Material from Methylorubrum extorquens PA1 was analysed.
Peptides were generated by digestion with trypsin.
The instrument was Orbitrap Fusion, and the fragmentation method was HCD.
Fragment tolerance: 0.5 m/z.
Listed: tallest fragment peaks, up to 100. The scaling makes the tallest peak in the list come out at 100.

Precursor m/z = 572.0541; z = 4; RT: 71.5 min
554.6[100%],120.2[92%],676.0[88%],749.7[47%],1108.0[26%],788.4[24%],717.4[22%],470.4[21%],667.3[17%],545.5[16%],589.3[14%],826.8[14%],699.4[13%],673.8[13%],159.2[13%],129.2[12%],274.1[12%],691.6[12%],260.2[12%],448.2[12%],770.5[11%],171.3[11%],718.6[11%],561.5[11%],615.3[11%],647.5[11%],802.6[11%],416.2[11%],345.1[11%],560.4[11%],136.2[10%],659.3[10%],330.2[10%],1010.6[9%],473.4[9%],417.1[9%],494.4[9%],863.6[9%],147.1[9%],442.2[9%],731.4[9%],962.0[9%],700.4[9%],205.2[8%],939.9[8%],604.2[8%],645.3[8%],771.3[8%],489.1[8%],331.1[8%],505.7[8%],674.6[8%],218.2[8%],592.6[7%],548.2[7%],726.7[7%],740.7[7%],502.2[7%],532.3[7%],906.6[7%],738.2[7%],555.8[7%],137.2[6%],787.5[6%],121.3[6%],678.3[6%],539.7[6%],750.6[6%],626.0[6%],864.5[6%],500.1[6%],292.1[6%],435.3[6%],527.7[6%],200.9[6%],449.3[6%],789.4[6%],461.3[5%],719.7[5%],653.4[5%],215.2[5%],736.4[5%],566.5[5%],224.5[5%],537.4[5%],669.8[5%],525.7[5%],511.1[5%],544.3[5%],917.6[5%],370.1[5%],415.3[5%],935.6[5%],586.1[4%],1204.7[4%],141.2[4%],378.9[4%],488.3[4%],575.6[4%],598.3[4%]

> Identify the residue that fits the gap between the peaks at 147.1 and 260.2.
gap=113.1; residue=leucine or isoleucine (L/I); residue mass=113.1

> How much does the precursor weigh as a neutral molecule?
2284.187 Da [(m/z − 1.00728) × 4].

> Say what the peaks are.
imm F at 120.2, y1-H2O at 129.2, y1 at 147.1, y2 at 260.2, y4-NH3 at 415.3, b5 at 442.2, y9++ at 470.4, y11++ at 554.6, y6 at 560.4, b6 at 589.3, y12++ at 604.2, y13++ at 647.5, b15++ at 673.8, y14++ at 676.0, b8-H2O at 699.4, b8 at 717.4, y15++ at 749.7, b9 at 788.4, b9 13C at 789.4, y8 at 802.6, b18++ at 863.6, y10 at 1010.6

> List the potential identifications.
TPVGSFAGAFGSVPAHELGATAIK
Probability correct: 99%
Runners-up: n/a